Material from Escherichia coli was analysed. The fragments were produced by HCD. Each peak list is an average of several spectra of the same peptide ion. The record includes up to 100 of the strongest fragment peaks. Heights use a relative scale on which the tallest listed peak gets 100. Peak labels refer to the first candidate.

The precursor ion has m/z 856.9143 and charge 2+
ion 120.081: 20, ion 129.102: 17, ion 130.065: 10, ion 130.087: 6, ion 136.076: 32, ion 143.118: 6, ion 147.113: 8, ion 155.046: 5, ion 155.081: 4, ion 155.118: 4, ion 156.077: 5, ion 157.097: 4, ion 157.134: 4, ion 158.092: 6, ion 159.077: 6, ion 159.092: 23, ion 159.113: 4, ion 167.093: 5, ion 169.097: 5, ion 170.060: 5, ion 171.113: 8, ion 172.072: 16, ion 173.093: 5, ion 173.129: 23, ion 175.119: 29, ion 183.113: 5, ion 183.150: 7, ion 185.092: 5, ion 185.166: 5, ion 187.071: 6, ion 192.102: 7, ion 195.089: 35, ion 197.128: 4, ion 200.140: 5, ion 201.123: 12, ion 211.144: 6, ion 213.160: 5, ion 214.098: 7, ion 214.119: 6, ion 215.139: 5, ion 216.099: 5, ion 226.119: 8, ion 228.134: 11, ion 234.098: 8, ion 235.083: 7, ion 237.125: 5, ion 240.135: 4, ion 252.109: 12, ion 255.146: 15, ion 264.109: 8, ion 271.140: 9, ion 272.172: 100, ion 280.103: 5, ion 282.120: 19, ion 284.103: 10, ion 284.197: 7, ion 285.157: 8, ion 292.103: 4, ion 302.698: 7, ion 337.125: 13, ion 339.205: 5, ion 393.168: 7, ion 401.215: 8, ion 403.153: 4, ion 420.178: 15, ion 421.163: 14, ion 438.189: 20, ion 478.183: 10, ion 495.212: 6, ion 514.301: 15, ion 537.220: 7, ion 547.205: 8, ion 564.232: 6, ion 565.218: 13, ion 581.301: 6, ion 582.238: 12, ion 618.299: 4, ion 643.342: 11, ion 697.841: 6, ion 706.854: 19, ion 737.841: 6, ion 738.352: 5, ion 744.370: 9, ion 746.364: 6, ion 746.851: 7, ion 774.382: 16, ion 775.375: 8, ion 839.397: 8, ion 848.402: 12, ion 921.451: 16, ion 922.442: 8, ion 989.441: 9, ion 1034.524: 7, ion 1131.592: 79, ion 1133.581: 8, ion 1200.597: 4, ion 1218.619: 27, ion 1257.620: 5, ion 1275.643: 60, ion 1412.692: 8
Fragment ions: y1 (175.119), y2 (272.172), y3 (401.215), y4 (514.301), y5 (643.342), y6 (774.382), y7 (921.451), y9 (1131.592), y10 (1218.619), y11 (1275.643), y12 (1412.692), y12++ (706.854), b3 (438.189), b4 (495.212), b5 (582.238), y1-NH3 (158.092), y2-NH3 (255.146), y11-H2O (1257.620), b2-NH3 (284.103), b3-H2O (420.178), b3-NH3 (421.163), b4-NH3 (478.183), b5-H2O (564.232), b5-NH3 (565.218), precursor-NH3++ (848.402), internal SP-CO (157.097), internal HG-CO (167.093), internal PL-CO (183.150), internal SP (185.092), internal HG (195.089), internal PL (211.144), internal NH (252.109), internal HGS-H2O (264.109), internal HGS (282.120), internal PLFME (618.299), immonium F (120.081), immonium W (159.092), y6 isotope (775.375), y7 isotope (922.442)
Putative peptide: WNHGSPLFMEIEPR
ID confidence: very high
Competing matches: none close
PTMs: none
Calculated mass: 1711.8141 Da
Backbone bonds with an ion: 11 of 13
Protein match: Nucleoside-specific channel-forming protein Tsx (tsx, P0A927)